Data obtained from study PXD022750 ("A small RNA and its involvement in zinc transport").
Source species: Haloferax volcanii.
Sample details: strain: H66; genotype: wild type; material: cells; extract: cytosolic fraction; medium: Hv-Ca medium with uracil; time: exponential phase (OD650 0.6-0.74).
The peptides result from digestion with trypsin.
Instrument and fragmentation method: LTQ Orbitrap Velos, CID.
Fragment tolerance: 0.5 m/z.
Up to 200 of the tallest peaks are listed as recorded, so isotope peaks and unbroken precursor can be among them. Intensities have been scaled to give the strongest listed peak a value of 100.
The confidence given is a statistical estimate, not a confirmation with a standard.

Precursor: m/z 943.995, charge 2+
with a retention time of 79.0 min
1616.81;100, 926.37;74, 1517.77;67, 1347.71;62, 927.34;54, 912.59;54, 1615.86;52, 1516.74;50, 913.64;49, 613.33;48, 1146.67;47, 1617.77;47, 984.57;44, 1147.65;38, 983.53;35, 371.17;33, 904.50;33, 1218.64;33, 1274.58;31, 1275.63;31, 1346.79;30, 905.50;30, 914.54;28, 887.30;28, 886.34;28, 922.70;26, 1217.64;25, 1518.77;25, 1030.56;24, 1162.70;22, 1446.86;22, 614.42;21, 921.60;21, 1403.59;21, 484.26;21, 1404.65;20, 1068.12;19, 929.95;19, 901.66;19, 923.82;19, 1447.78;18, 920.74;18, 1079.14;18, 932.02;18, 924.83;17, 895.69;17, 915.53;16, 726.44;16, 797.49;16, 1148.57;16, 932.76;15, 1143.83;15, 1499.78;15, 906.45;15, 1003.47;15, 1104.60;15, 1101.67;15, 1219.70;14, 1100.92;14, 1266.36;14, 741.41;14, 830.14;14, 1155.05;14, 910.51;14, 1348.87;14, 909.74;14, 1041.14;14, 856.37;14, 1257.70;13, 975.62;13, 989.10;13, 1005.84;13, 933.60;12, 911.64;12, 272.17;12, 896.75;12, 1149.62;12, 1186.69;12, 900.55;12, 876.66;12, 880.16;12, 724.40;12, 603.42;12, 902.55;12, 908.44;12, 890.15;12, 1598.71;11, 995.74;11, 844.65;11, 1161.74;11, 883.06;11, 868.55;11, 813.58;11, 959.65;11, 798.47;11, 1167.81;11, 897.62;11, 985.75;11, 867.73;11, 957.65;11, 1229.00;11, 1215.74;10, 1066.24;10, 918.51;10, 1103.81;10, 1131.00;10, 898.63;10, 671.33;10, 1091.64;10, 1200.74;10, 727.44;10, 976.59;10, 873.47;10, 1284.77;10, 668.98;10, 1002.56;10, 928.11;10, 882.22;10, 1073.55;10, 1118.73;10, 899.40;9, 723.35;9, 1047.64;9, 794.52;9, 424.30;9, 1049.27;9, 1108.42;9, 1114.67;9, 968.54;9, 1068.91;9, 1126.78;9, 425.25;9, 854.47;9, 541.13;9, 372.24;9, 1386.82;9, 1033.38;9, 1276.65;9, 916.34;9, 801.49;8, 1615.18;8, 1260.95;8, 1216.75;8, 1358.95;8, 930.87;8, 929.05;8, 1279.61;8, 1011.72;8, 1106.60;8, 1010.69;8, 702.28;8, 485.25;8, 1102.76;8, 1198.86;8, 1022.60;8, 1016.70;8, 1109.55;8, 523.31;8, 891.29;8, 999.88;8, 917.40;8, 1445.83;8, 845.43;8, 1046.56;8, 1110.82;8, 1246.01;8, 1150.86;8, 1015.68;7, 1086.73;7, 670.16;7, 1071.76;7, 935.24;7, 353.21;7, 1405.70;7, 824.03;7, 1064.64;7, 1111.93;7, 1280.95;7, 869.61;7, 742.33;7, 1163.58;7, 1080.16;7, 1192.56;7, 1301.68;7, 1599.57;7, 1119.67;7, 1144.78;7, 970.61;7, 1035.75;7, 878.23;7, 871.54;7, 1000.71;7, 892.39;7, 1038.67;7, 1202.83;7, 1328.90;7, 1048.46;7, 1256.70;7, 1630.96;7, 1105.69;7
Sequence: EQLAVEAYADALELVPR
Probability correct: 99%
Other contenders: nothing close
Elemental formula: C84H135N21O28
Share of listed intensity explained: 24%
Backbone bonds with an ion: 12 of 16
Source protein: Thermosome subunit 2 (cct2, O30560)
Location: 434-450
Species: Haloferax volcanii
Measured neutral mass: 1885.975 Da
Fragment matches: 272.17 [y2], 484.26 [y4], 613.33 [y5], 726.44 [y6], 797.49 [y7], 912.59 [y8], 983.53 [y9], 1146.67 [y10], 1217.64 [y11], 1346.79 [y12], 1445.83 [y13], 1516.74 [y14], 741.41 [b7], 904.50 [b8], 1274.58 [b12], 1403.59 [b13], 1615.86 [b15], 424.30 [b4-H2O], 523.31 [b5-H2O], 724.40 [b7-NH3], 1256.70 [b12-H2O], 371.17 [b3 or y3], 723.35 [b7-H2O or y13²⁺], 1499.78 [y14-NH3 or b14-NH3], 485.25 [y4+i], 614.42 [y5+i], 742.33 [b7+i], 1147.65 [y10+i], 1275.63 [b12+i], 1404.65 [b13+i]